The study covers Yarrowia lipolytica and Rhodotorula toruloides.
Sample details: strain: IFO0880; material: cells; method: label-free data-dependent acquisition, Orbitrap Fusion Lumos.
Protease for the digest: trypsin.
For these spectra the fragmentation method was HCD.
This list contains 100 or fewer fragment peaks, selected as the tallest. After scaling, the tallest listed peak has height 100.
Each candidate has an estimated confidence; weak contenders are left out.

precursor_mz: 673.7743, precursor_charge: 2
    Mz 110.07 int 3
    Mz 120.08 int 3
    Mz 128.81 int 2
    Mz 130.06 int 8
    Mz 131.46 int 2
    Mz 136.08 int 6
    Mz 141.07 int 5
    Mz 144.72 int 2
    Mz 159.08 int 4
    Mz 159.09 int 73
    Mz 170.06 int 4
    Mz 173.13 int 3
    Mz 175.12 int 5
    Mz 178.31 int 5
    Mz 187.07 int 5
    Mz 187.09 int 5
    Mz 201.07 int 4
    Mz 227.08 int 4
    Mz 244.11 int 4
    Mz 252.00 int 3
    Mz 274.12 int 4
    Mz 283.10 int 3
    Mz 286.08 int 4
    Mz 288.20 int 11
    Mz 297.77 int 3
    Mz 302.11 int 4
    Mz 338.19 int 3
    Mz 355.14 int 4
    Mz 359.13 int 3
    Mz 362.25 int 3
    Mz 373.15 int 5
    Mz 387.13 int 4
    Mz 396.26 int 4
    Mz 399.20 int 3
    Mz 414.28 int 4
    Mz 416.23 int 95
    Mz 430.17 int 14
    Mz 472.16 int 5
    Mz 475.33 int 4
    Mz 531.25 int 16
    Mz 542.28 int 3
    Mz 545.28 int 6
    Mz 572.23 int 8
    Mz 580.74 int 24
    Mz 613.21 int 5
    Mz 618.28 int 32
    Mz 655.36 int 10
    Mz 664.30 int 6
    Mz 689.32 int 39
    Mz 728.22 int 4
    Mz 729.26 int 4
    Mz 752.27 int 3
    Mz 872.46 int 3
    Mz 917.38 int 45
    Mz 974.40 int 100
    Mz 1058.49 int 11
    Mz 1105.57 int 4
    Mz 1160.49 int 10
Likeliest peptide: ADWGC[Nethylmaleimide]ASDPSGR, 0.99
PTMs: N-ethylmaleimide on C5
Formula: C55H79N17O21S
Calculated monoisotopic mass: 1345.5357 Da
Mass error: -1.2 ppm
Matched intensity: 78%
Backbone bonds with an ion: 8 of 11
Neutral mass: 1345.534 Da
Order taken from the database: A1-D2, P9-G11
Assigned peaks:
| m/z | ion |
|---|---|
| 159.08 | a2 |
| 159.09 | W immonium |
| 175.12 | y1 |
| 187.07 | b2 |
| 244.11 | int(WG) |
| 274.12 | int(DW-CO) |
| 286.08 | int(GC[Nethylmaleimide]) |
| 302.11 | int(DW) |
| 355.14 | b3-H2O |
| 359.13 | int(DWG) |
| 373.15 | b3 |
| 387.13 | int(C[Nethylmaleimide]AS) |
| 399.20 | y4-NH3 |
| 416.23 | y4 |
| 430.17 | b4 |
| 472.16 | int(WGC[Nethylmaleimide]) |
| 531.25 | y5 |
| 572.23 | y10-NH3^2 |
| 580.74 | y10^2 |
| 618.28 | y6 |
| 689.32 | y7 |
| 729.26 | b6 |
| 917.38 | y8 |
| 974.40 | y9 |
| 1160.49 | y10 |